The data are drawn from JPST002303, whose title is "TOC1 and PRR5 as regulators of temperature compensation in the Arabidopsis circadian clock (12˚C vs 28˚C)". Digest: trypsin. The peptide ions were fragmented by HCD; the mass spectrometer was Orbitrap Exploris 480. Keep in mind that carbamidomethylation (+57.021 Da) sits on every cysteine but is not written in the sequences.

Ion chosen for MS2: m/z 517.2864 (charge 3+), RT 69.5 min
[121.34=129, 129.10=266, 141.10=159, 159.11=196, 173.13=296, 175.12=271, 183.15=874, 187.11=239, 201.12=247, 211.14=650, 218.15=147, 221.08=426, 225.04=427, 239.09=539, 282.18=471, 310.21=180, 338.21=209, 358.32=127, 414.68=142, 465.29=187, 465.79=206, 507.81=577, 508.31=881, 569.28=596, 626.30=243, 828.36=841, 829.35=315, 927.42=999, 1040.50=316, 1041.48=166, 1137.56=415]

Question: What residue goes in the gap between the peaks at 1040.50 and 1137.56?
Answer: Spacing 97.06 -> proline (P), residue mass 97.05.

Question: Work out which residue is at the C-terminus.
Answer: The residue is arginine (R).

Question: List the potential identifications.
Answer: VSLLPLVSDYCKR
Probability correct: 99%

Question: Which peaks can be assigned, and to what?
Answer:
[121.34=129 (none), 129.10=266 (none), 141.10=159 (none), 159.11=196 (a(2)), 173.13=296 (none), 175.12=271 (y(1)), 183.15=874 (none), 187.11=239 (b(2)), 201.12=247 (none), 211.14=650 (none), 218.15=147 (none), 221.08=426 (none), 225.04=427 (none), 239.09=539 (none), 282.18=471 (b(3)-H2O), 310.21=180 (int. PLV), 338.21=209 (none), 358.32=127 (none), 414.68=142 (y(6) 2+), 465.29=187 (none), 465.79=206 (none), 507.81=577 (none), 508.31=881 (none), 569.28=596 (y(9) 2+), 626.30=243 (y(4)), 828.36=841 (y(6)), 829.35=315 (none), 927.42=999 (y(7)), 1040.50=316 (y(8)), 1041.48=166 (none), 1137.56=415 (y(9))]